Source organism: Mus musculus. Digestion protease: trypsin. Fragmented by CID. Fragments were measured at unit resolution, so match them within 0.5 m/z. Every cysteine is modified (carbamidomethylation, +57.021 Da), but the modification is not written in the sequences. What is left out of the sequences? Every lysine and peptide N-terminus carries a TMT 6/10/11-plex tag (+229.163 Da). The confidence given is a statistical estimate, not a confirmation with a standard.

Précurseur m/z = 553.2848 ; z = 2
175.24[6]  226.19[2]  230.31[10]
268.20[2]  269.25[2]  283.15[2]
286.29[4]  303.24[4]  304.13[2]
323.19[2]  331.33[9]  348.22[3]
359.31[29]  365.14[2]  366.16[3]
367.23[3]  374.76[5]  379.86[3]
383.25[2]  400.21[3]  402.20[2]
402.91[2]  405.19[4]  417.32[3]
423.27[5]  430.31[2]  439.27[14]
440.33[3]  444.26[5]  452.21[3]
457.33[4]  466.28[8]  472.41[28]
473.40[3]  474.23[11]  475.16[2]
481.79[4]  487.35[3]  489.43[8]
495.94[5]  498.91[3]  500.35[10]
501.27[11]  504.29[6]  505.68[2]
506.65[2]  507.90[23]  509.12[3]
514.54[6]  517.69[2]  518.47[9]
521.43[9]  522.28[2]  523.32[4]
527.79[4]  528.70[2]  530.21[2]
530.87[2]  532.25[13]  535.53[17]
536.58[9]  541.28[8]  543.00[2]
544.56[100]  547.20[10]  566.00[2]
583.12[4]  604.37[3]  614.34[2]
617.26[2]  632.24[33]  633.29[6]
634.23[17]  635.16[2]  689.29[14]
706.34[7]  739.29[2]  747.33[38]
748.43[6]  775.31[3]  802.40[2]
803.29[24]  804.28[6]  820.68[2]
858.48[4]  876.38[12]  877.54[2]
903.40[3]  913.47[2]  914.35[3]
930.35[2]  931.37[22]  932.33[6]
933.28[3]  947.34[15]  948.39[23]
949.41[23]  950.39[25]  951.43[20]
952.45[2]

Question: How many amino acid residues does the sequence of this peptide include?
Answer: Residues: 7.

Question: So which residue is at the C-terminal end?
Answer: R, that is, arginine.

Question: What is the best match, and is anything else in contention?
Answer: ELCGNQR
Confidence: very strong
Other possibilities: none in contention

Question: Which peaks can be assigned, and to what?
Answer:
y2 303.24
b1 359.31
y3-NH3 400.21
y3 417.32
a2 444.26
y4 474.23
y4 13C 475.16
p-H2O++ 544.56
a3 604.37
b3-H2O 614.34
b3 632.24
b3 13C 633.29
y5 634.23
y5 13C 635.16
b4 689.29
y6 747.33
y6 13C 748.43
a5 775.31
b5 803.29
b5 13C 804.28
a6 903.40
b6-H2O 913.47
b6-NH3 914.35
b6 931.37
b6 13C 932.33

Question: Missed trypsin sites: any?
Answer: No.